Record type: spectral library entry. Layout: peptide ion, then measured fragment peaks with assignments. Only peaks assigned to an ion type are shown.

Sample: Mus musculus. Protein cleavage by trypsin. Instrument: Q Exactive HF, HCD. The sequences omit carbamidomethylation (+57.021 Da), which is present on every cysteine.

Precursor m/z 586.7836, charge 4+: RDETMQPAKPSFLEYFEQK
120.081 / 100 (immonium F)
129.102 / 94 (y_1-H2O+)
130.086 / 29 (y_1-NH3+)
136.075 / 73 (immonium Y)
147.112 / 34 (y_1+)
200.139 / 15 (int. AK)
257.160 / 8 (y_2-H2O+)
258.144 / 16 (y_2-NH3+)
275.171 / 7 (y_2+)
386.201 / 17 (y_3-H2O+)
401.176 / 8 (b_3+)
484.213 / 17 (b_4-H2O+)
502.226 / 38 (b_4+)
551.277 / 21 (y_4+)
605.269 / 16 (a_5+)
633.263 / 28 (b_5+)
714.344 / 19 (y_5+)
733.330 / 7 (a_6+)
761.322 / 24 (b_6+)
843.397 / 7 (y_6+)
929.413 / 16 (b_8+)
1287.624 / 8 (y_10+)
Match probability: 99%

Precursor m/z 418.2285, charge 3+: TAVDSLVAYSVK
129.102 / 100 (y_1-H2O+)
130.086 / 52 (y_1-NH3+)
136.075 / 78 (immonium Y)
145.096 / 42 (a_2+)
147.112 / 96 (y_1+)
173.092 / 46 (b_2+)
246.181 / 35 (y_2+)
302.134 / 16 (int. VDS)
304.128 / 44 (int. AYS-H2O)
322.137 / 22 (int. AYS)
333.212 / 47 (y_3+)
496.275 / 44 (y_4+)
567.311 / 86 (y_5+)
666.380 / 34 (y_6+)
Match probability: 99%

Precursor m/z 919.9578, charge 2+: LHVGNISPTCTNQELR
175.118 / 7 (y_1+)
209.138 / 6 (int. HV-CO)
223.154 / 17 (a_2+)
237.133 / 5 (int. HV)
251.149 / 100 (b_2+)
288.204 / 7 (y_2+)
350.217 / 36 (b_3+)
521.281 / 15 (b_5+)
606.371 / 6 (a_6+)
634.365 / 15 (b_6+)
721.391 / 5 (b_7+)
1118.530 / 30 (y_9+)
1205.552 / 40 (y_10+)
1318.629 / 8 (y_11+)
1432.671 / 4 (y_12+)
1489.699 / 40 (y_13+)
1588.766 / 34 (y_14+)
Match probability: 99%

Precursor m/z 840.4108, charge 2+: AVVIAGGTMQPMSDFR
120.080 / 26 (immonium F)
143.117 / 34 (a_2+)
157.133 / 11 (int. IA-CO)
171.112 / 78 (b_2+)
175.118 / 62 (y_1+)
185.128 / 11 (int. IA)
185.164 / 28 (int. VI-CO)
186.087 / 7 (int. AGG)
213.158 / 9 (int. VI)
242.150 / 7 (int. IAG)
270.180 / 100 (b_3+)
284.194 / 7 (int. VIA)
322.186 / 58 (y_2+)
341.218 / 8 (int. VIAG)
383.264 / 13 (b_4+)
752.334 / 43 (y_6+)
1011.428 / 12 (y_8+)
1169.497 / 23 (y_10+)
1226.507 / 74 (y_11+)
1297.565 / 73 (y_12+)
1410.655 / 11 (y_13+)
Match probability: 99%

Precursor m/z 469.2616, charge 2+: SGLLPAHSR
175.118 / 21 (y_1+)
230.149 / 11 (a_3+)
258.143 / 42 (b_3+)
399.209 / 4 (y_3+)
550.271 / 10 (y_5-NH3+)
567.295 / 100 (y_5+)
680.379 / 7 (y_6+)
Match probability: 95%